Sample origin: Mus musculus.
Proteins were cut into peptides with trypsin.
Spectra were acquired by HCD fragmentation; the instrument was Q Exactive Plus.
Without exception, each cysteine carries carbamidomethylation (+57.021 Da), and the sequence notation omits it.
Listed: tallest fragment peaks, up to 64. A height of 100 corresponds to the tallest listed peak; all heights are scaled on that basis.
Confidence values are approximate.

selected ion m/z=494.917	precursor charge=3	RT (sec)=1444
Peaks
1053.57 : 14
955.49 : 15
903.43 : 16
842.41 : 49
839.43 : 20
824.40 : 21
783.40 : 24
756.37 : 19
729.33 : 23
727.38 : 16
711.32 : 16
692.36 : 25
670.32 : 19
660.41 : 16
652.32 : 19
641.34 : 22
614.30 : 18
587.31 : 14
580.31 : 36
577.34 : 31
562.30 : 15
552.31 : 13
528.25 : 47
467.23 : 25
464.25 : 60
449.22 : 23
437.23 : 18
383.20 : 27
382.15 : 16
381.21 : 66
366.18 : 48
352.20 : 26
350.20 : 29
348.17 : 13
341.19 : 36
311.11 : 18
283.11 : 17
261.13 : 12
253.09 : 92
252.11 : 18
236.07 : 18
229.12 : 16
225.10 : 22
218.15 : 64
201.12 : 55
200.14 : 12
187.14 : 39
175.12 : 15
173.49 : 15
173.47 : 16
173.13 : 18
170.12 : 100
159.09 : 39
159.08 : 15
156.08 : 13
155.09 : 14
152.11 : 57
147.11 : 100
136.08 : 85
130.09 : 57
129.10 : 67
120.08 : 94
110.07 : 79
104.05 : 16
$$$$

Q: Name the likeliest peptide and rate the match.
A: LDHK[hydroxyisobutyryl]FDLM[Oxidation]YAK (high, 90%)

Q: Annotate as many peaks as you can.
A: 104.05 is imm M, 110.07 is imm H, 120.08 is imm F, 129.10 is y1-H2O, 130.09 is y1-NH3, 136.08 is imm Y, 147.11 is y1, 200.14 is y2-H2O, 201.12 is a2, 218.15 is y2, 225.10 is int(DH-CO), 229.12 is b2, 253.09 is int(DH), 261.13 is int(LM[Oxidation]), 283.11 is int(M[Oxidation]Y-CO), 311.11 is int(M[Oxidation]Y), 348.17 is b3-H2O, 352.20 is int(HK[hydroxyisobutyryl]), 366.18 is b3, 381.21 is y3, 382.15 is int(M[Oxidation]YA), 464.25 is y4-CH4SO, 467.23 is int(DHK[hydroxyisobutyryl]), 528.25 is y4, 552.31 is a4, 562.30 is b4-H2O, 577.34 is y5-CH4SO, 580.31 is b4, 614.30 is int(DHK[hydroxyisobutyryl]F), 641.34 is y5, 692.36 is y6-CH4SO, 727.38 is b5, 756.37 is y6, 824.40 is b6-H2O, 839.43 is y7-CH4SO, 842.41 is b6, 903.43 is y7, 955.49 is b7, 1053.57 is y8-CH4SO

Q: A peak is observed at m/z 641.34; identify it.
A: The ion y5 gives the peak at m/z 641.34; it corresponds to the last 5 residues (LMYAK), charge 1+.

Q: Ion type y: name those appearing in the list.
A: y1, y2, y3, y4, y5, y6 and y7.

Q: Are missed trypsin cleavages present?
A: Zero.

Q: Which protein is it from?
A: Tubulin alpha chain-like 3 (Tubal3, Q3UX10), residues 398 to 408; the same sequence is also encoded elsewhere (other genes: 7).